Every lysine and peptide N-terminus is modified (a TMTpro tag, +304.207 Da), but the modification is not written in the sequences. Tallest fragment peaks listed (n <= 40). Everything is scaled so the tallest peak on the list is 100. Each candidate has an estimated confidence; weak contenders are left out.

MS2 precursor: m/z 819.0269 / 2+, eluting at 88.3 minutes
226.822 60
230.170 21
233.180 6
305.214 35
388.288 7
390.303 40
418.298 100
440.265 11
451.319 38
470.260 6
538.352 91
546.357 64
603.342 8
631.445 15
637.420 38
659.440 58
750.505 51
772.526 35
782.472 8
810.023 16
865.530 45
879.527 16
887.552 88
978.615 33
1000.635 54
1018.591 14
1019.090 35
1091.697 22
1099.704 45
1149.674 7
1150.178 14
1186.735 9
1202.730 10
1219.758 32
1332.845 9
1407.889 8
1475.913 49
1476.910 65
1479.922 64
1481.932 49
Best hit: IQLLDLVSK
Confidence: secure
Also possible: none
PTMs: only the fixed ones | Molecular formula: C63[13C]14H135N13[15N]4O20 | Monoisotopic mass: 1636.0420 Da | Error: -1.7 ppm | Taxon: Bdellovibrio bacteriovorus | Order taken from the database: none
Peaks accounted for:
* 418.30 = b1
* 538.35 = y2
* 887.55 = b5
* 546.36 = b2
* 659.44 = b3
* 1000.64 = b6
* 750.51 = y4
* 865.53 = y5
* 1099.70 = b7
* 390.30 = a1
* 451.32 = y1
* 637.42 = y3
* 772.53 = b4
* 305.21 = tag ion
* 978.62 = y6
* 1219.76 = y8
* 1091.70 = y7
* 810.02 = precursor-18^2
* 631.45 = a3
* 1202.73 = y8-17
* 1186.74 = b8
* 470.26 = internal-QLLD

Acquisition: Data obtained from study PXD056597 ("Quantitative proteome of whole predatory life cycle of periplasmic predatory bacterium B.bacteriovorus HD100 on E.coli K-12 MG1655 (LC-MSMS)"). The sample was sourced from Bdellovibrio bacteriovorus HD100. The sample: strain: HD100 and K-12 MG1655; material: cell pellet; genotype: wild type; medium: Ca/HEPES buffer. Protease used: trypsin. Instrument | Orbitrap Fusion Lumos.